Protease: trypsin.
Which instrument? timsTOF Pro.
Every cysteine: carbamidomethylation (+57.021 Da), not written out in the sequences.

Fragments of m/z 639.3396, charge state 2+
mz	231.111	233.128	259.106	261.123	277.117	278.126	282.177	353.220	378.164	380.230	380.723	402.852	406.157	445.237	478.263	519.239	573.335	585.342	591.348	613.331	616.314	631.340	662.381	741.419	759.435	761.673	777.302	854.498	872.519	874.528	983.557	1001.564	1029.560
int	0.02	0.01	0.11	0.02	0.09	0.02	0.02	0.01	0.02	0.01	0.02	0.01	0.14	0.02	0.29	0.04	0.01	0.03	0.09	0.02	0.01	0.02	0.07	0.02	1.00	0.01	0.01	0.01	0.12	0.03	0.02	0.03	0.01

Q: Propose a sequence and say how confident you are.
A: (+42.01)-SFELPALPYAK [0.99]

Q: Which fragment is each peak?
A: 478.263 = y4 | 591.348 = y5 | 662.381 = y6 | 759.435 = y7 | 872.519 = y8 | 1001.564 = y9 | 277.117 = b2 | 406.157 = b3 | 519.239 = b4 | 983.557 = y9-H2O | 259.106 = b2-H2O | 378.164 = a3 | 233.128 = int PY-CO | 261.123 = int PY | 282.177 = int LPA | 613.331 = int PALPYA

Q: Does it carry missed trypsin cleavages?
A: It has none.